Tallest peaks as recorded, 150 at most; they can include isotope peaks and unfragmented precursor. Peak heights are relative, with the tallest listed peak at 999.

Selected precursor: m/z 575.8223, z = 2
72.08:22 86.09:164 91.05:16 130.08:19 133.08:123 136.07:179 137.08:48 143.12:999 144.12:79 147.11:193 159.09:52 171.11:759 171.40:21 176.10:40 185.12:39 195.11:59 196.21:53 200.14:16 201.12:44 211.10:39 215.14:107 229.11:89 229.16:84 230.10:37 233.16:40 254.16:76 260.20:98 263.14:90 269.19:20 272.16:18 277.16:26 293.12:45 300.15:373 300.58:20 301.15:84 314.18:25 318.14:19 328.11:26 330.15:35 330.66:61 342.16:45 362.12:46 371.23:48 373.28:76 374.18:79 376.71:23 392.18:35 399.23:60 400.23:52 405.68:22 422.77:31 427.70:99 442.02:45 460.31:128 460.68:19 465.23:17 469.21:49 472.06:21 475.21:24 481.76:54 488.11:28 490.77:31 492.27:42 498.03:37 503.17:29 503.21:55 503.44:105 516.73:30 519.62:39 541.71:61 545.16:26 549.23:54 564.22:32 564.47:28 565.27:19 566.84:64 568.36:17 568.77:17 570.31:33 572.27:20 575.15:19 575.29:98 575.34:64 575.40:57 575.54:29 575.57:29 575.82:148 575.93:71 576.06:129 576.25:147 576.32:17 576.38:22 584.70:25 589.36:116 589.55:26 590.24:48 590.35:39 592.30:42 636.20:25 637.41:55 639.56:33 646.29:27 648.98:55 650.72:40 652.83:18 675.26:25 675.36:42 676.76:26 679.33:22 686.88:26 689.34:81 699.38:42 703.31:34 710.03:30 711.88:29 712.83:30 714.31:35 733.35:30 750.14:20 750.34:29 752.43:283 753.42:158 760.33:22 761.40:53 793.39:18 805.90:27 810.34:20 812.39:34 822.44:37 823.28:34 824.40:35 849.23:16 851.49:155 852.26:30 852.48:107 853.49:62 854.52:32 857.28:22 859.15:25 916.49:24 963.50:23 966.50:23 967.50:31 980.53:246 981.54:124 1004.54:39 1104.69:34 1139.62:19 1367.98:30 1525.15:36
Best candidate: GIEVYESIIK [0.99]
Mods: none; Molecular formula: C53H87N11O17; Error: +1.7 ppm; Explained intensity: 45%; Bond coverage: 8 of 9; Precursor neutral mass: 1149.630 Da
Fragment matches: [(143.12, "a2"), (171.11, "b2"), (300.15, "b3"), (752.43, "y6"), (980.53, "y8"), (147.11, "y1"), (136.07, "immonium Y"), (86.09, "immonium L/I"), (851.49, "y7"), (575.82, "parent++"), (460.31, "y4"), (589.36, "y5"), (260.20, "y2"), (301.15, "b3 13C"), (373.28, "y3"), (399.23, "b4"), (481.76, "y8-H2O++"), (137.08, "immonium Y 13C"), (371.23, "a4"), (201.12, "internal-SI"), (590.35, "y5 13C"), (1004.54, "b9"), (490.77, "y8++"), (963.50, "y8-NH3"), (376.71, "y6++"), (272.16, "a3")]

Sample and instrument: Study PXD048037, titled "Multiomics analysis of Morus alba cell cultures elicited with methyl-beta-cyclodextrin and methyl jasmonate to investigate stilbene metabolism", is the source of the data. Organism: Morus alba. Conditions of this sample: material: suspension culture cells; extract: total protein, phenol extraction, tryptic digest; time: 24 h. Digestion: trypsin. Instrument = 6550 iFunnel Q-TOF LC/MS; fragmentation = CID.